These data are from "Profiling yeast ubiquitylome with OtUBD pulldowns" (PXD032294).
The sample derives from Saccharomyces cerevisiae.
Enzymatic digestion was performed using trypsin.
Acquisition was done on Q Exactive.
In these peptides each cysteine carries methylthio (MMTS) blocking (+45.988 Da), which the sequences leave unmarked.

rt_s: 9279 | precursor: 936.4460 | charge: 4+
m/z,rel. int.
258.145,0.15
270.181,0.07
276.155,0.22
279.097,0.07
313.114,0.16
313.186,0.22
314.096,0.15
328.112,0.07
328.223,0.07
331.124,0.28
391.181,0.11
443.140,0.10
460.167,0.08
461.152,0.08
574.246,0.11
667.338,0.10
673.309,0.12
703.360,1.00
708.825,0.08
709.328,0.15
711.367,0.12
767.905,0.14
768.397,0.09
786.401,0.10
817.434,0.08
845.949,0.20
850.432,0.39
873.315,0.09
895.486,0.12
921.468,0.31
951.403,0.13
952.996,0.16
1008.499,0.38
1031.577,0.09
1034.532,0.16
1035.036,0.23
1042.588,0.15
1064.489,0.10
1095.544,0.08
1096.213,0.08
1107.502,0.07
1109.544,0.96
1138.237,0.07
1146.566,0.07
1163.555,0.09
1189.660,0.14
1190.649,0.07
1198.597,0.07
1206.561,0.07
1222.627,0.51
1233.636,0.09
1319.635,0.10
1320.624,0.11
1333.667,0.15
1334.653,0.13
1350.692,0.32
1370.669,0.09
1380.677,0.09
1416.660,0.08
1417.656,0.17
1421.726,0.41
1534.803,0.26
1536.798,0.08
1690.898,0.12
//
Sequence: NSEEDTDVITDKNDVYDVGVLAQITSAFPSKDEK, 0.90
Modified residues: none
Elemental formula: C160H252N40O63
Precursor error: -5.2 ppm
Intensity explained: 75%
Backbone bonds with an ion: 20 of 33
From protein: Lon protease homolog, mitochondrial (PIM1, P36775)
Residues whose order the peaks leave open: N1-E3, D5-I9, T10-K12, N13-V15, P29-K31, E33-K34
Fragment annotation: y2 at 276.16 | y3 at 391.18 | y6 at 703.36 | y7 at 850.43 | y8 at 921.47 | y9 at 1008.50 | y10 at 1109.54 | y11 at 1222.63 | y12 at 1350.69 | y13 at 1421.73 | y13(2+) at 711.37 | y14 at 1534.80 | y14(2+) at 767.91 | y15(2+) at 817.43 | y16 at 1690.90 | y16(2+) at 845.95 | y17(2+) at 895.49 | y18(2+) at 953.00 | y19(2+) at 1034.53 | y22(2+) at 1198.60 | y25(2+) at 1370.67 | y31(3+) at 1138.24 | b3 at 331.12 | b4 at 460.17 | y2-H2O at 258.15 | y12-NH3 at 1333.67 | y12-NH3(2+) at 667.34 | b3-H2O at 313.11 | b3-NH3 at 314.10 | b4-NH3 at 443.14 | b8-NH3 at 873.32 | internal GVL at 270.18 | internal YD at 279.10 | internal LAQ at 313.19 | internal SEED at 461.15 | y19(2+) iso1 at 1035.04